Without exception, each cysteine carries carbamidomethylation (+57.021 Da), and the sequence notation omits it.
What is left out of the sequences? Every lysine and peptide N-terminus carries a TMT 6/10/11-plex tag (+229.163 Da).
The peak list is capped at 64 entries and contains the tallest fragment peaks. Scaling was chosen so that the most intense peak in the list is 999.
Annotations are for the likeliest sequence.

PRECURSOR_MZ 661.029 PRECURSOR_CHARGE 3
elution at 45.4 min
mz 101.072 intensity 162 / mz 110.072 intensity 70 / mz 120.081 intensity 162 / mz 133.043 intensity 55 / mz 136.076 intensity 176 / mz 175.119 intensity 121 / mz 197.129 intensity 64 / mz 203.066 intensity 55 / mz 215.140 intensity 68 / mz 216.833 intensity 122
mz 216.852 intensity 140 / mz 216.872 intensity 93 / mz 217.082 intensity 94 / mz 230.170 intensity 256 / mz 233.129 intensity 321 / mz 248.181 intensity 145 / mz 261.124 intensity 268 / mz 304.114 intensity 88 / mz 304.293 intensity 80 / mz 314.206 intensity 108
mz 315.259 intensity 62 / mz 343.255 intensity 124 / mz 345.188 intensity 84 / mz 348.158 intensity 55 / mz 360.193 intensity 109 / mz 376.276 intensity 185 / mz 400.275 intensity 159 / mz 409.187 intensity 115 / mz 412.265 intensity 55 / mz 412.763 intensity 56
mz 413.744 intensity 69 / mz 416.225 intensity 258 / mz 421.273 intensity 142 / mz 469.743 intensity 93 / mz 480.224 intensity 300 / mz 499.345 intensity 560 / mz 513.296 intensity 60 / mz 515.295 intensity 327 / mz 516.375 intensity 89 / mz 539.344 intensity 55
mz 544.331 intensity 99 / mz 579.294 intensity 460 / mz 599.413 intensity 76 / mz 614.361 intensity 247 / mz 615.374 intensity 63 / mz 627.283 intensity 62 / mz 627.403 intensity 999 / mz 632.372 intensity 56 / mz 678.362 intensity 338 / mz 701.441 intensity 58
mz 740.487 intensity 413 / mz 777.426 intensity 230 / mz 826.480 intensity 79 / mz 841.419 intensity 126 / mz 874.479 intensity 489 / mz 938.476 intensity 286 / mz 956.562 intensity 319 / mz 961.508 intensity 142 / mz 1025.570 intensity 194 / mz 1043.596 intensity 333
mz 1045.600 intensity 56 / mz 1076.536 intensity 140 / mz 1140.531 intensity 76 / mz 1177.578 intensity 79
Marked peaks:
m/z 175.119: y1
m/z 409.187: y3
m/z 480.224: y4
m/z 579.294: y5
m/z 678.362: y6
m/z 841.419: y7
m/z 938.476: y8
m/z 469.743: y8^2
m/z 1140.531: y10
m/z 343.255: b1
m/z 400.275: b2
m/z 499.345: b3
m/z 627.403: b4
m/z 740.487: b5
m/z 956.562: b7
m/z 1043.596: b8
m/z 345.188: y3-CH4SO
m/z 416.225: y4-CH4SO
m/z 515.295: y5-CH4SO
m/z 614.361: y6-CH4SO
m/z 777.426: y7-CH4SO
m/z 874.479: y8-CH4SO
m/z 961.508: y9-CH4SO
m/z 1076.536: y10-CH4SO
m/z 1177.578: y11-CH4SO
m/z 315.259: a1
m/z 599.413: a4
m/z 197.129: int LT-H2O
m/z 203.066: int DS
m/z 215.140: int LT
m/z 217.082: int TD
m/z 233.129: int PY-CO
m/z 261.124: int PY
m/z 304.114: int TDS
m/z 348.158: int SPY
m/z 360.193: int PYV
m/z 101.072: imm. Q
m/z 136.076: imm. Y
m/z 230.170: tag ion
Peptide call: IGVQLTDSPYVVASM[Oxidation]R [secure]
Modifications: oxidation on M15 | Molecular formula: C84[13C]4H146N21[15N]O27S | Calculated mass: 1980.0553 Da | Bonds covered: 14 of 15 | Neutral mass: 1980.065 Da

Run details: The sample was obtained from Rattus norvegicus. Sample details: material: adenohypophysis; multiplexed conditions: negative control and GnRH (gonadorelin) treated. Protein cleavage by trypsin. Measured on Q Exactive HF (HCD).